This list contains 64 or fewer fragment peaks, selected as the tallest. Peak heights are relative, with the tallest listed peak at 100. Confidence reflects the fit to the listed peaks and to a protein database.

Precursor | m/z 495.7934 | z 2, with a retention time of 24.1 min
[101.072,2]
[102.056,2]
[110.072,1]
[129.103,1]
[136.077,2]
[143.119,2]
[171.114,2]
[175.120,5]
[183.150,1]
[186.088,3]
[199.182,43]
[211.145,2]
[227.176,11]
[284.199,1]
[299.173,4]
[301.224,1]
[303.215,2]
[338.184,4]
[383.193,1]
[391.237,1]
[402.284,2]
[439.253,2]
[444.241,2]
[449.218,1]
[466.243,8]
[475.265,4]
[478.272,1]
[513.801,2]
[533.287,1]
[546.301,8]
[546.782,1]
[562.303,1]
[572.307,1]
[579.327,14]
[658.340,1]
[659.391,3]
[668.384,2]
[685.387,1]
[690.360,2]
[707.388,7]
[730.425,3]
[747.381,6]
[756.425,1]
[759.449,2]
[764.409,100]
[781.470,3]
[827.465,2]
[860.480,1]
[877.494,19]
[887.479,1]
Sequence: LLGQLQYR
Conf.: very high, 99%
Calculated mass: 989.5658 Da; Precursor error: +6.5 ppm; Share of listed intensity explained: 81%; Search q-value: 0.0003; Source protein: Ribonuclease Y (rny, A0A4P6HP30); Neutral mass: 989.572 Da; Order not fixed by the main ion series: none
Fragment matches: immonium Q 101.07, immonium Y 136.08, int. LG-CO 143.12, int. LG 171.11, y1 175.12, int. GQ 186.09, a2 199.18, b2 227.18, b3 284.20, int. LGQ 299.17, y2 338.18, y7++ 439.25, y3-NH3 449.22, y3 466.24, y4-NH3 562.30, y4 579.33, y5-NH3 690.36, y5 707.39, y6-NH3 747.38, y6 764.41, y7 877.49

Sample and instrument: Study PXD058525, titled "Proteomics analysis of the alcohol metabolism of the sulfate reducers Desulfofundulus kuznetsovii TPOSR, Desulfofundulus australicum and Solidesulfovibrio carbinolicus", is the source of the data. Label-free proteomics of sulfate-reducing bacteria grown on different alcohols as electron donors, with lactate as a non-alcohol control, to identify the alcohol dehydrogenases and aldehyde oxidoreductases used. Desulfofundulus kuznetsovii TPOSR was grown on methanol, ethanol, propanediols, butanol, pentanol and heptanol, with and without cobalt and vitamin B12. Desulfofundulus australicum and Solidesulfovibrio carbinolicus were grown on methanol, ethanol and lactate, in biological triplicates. Experimental condition: material: cells; genotype: wild type; treatment: electron donor: methanol; dose: 20 mM; medium: sulfate basal medium with cobalt and vitamin B12; time: mid-exponential phase. The protease here was trypsin. The measurements used Orbitrap Exploris 480 as the mass spectrometer and HCD for fragmentation.